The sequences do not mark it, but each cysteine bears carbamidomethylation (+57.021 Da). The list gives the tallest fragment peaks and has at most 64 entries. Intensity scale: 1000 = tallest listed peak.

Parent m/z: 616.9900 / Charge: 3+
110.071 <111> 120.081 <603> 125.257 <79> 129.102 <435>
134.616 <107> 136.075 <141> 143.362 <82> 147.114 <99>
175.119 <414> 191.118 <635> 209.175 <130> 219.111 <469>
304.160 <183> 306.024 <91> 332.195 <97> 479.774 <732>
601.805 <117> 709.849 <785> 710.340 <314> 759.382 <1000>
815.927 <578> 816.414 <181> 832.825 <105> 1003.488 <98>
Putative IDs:
1) AFIVTDEDIRKQEER: 90%
Modified residues: none; Chemical formula: C79H129N23O28; Monoisotopic mass: 1847.9377 Da; Mass error: +5.6 ppm; Backbone bonds with an ion: 7 of 14; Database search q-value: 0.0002; Protein match: Methyl-CpG-binding domain protein 2 (MBD2, Q9UBB5); Position in protein: 361-375; Residues the ladder does not order: A1-F2, T5-D6, E7-D8, I9-E13
Fragment annotation:
120.081 imm(F)
175.119 y(1)
191.118 a(2)
219.111 b(2)
304.160 y(2)
332.195 b(3)
479.774 y(7)^2
601.805 y(9)^2
709.849 y(11)^2
759.382 y(12)^2
815.927 y(13)^2

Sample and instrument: The sample comes from Homo sapiens. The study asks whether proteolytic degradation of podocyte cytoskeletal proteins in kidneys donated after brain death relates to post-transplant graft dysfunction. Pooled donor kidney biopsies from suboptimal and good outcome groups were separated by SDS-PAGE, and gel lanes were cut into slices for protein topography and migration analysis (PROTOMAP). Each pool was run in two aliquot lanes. Experimental condition: run type: fraction series; material: kidney cortex biopsy, pooled; fraction: gel slice 17. Peptides were generated by digestion with trypsin. Note that the instrument was Q Exactive HF.